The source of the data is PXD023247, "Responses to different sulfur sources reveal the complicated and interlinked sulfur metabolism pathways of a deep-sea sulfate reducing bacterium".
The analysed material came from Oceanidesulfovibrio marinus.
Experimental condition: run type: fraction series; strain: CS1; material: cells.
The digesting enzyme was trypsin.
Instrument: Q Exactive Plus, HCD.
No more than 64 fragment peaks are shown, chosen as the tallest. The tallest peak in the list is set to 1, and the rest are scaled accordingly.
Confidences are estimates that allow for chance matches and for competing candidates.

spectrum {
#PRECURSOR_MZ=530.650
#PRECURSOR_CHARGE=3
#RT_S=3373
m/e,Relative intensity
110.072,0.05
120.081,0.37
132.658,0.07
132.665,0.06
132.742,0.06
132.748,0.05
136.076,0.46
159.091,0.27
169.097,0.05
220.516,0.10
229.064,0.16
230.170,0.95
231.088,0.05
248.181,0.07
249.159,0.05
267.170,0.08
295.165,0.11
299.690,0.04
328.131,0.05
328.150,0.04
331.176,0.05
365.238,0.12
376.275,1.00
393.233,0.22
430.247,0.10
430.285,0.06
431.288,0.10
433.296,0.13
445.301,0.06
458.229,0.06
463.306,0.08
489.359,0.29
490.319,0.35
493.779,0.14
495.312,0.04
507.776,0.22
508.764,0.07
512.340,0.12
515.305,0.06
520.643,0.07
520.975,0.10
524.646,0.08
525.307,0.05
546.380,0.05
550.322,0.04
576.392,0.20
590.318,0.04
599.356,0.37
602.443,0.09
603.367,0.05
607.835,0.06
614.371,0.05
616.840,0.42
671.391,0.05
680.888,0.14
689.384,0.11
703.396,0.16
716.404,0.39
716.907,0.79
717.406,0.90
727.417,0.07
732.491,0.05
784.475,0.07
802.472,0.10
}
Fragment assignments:
376.28  y1+
463.31  y2+
576.39  y3+
727.42  y4+
599.36  y8++
393.23  b1+
603.37  b3+
445.30  y2-H2O+
365.24  a1+
524.65  p-H2O+++
120.08  imm(F)
136.08  imm(Y)
230.17  tag ion
Best match: [TMT6plex]-YPLLFELSK[TMT6plex], carrying a sodium ion in place of a proton (+21.982 Da) at an undetermined site - fairly high